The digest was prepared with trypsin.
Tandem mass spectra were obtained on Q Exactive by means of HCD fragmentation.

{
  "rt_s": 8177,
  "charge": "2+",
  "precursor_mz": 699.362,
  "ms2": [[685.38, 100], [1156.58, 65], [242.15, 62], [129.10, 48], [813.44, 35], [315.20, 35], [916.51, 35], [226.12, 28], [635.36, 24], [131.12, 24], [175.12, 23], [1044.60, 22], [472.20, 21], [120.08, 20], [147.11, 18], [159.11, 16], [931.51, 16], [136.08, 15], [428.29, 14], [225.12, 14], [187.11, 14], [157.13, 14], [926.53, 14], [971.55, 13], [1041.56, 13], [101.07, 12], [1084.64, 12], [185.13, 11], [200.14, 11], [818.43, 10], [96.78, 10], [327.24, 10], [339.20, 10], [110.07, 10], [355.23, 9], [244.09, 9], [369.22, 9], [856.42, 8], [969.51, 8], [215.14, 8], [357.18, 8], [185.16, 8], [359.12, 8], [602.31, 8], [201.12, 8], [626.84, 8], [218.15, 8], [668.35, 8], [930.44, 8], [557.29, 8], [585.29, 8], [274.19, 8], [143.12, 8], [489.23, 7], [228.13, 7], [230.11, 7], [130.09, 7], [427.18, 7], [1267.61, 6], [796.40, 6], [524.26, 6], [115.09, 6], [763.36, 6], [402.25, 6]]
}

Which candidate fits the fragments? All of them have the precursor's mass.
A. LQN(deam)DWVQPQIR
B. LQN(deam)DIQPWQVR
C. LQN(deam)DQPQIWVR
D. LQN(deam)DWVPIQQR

B.

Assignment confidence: 99%
Matched peaks: 101.07 = immonium Q | 175.12 = y1 | 225.12 = b2-17 | 242.15 = b2 | 274.19 = y2 | 339.20 = internal IQP | 357.18 = b3 | 359.12 = internal QN(deam)D | 402.25 = y3 | 472.20 = b4 | 557.29 = a5 | 585.29 = b5 | 668.35 = y5-17 | 685.38 = y5 | 796.40 = y6-17 | 813.44 = y6 | 926.53 = y7 | 1041.56 = y8 | 1156.58 = y9 | 1267.61 = y10-17